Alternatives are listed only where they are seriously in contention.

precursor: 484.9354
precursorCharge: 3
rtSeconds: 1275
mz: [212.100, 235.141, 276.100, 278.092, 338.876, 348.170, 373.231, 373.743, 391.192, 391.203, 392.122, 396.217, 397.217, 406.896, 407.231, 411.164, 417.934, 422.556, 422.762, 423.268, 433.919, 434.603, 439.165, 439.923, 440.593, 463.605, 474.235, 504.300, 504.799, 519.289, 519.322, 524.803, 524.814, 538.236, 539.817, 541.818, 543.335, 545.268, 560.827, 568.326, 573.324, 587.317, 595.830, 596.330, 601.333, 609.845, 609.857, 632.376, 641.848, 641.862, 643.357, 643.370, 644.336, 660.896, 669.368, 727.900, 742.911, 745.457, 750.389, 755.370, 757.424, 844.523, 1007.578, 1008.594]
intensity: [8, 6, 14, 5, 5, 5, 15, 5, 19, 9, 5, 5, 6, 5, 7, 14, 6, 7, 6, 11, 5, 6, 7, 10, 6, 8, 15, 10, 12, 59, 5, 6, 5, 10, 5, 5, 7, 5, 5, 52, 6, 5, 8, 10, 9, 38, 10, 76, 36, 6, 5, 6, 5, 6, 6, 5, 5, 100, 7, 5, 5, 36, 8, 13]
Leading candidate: AVM[Oxidation]GAYVLLKRES (prob. 0.99)
Monoisotopic mass: 1451.7806 Da
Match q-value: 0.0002
Protein's organism: Mus musculus
Neutral mass: 1451.784 Da
Order not fixed by the main ion series: A1-V2, E12-S13
Annotated peaks: 276.100 [int M[Oxidation]GA], 373.231 [y6 2+], 391.192 [y3], 422.762 [y7 2+], 439.165 [int M[Oxidation]GAY], 463.605 [precursor-CH4SO 3+], 504.300 [y8 2+], 504.799 [y8 2+ iso1], 519.289 [y4], 539.817 [y9 2+], 545.268 [b6-CH4SO], 568.326 [y10 2+], 601.333 [b11-NH3 2+], 609.845 [y11-CH4SO 2+], 609.857 [b11 2+], 632.376 [y5], 641.848 [y11 2+], 644.336 [b7-CH4SO], 745.457 [y6], 757.424 [b8-CH4SO], 844.523 [y7], 1007.578 [y8]

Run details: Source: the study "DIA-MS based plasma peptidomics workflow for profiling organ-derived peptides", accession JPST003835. Taxon: Mus musculus. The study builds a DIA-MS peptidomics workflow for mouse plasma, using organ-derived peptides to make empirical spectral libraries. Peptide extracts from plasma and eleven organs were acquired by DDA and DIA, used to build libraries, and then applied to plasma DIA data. Sample details: material: pancreas; extract: endogenous peptide extract. Digestion: none; peptides measured without protease treatment. The instrument in this experiment was timsTOF HT.